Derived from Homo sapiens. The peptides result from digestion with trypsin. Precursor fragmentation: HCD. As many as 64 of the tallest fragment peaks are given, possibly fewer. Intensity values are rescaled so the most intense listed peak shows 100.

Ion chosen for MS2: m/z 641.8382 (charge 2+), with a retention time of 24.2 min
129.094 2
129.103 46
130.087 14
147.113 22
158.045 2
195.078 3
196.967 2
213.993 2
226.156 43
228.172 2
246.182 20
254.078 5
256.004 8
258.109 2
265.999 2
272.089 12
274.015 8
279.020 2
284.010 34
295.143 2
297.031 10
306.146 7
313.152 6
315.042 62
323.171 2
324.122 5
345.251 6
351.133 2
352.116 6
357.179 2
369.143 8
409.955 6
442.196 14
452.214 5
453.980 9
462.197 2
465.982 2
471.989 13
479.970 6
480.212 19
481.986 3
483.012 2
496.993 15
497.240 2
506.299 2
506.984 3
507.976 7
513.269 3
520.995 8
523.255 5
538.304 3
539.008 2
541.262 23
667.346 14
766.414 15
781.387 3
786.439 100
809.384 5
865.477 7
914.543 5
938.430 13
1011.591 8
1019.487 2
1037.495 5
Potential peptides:
  [+42.0106]-DNPKPSQEVVK (firm, 99%)
Modified residues: acetylation on the N-terminus; Chemical formula: C55H91N15O20; Theoretical neutral mass: 1281.6565 Da; Bonds covered: 8 of 10; Protein: Histone-lysine N-methyltransferase SMYD1 (SMYD1, Q8NB12); Stretches of unproven order: P5-Q7
Assignments:
147.11 → y1
246.18 → y2
345.25 → y3
786.44 → y7
914.54 → y8
1011.59 → y9
506.30 → y9^2
158.05 → b1
272.09 → b2
369.14 → b3
497.24 → b4
809.38 → b7
938.43 → b8
1037.50 → b9
129.10 → y1-H2O
130.09 → y1-NH3
228.17 → y2-H2O
254.08 → b2-H2O
351.13 → b3-H2O
352.12 → b3-NH3
480.21 → b4-NH3
1019.49 → b9-H2O
781.39 → a7
295.14 → internal-PSQ-H2O
313.15 → internal-PSQ
357.18 → internal-QEV
442.20 → internal-PSQE
538.30 → internal-PKPSQ
541.26 → internal-PSQEV
667.35 → internal-PKPSQE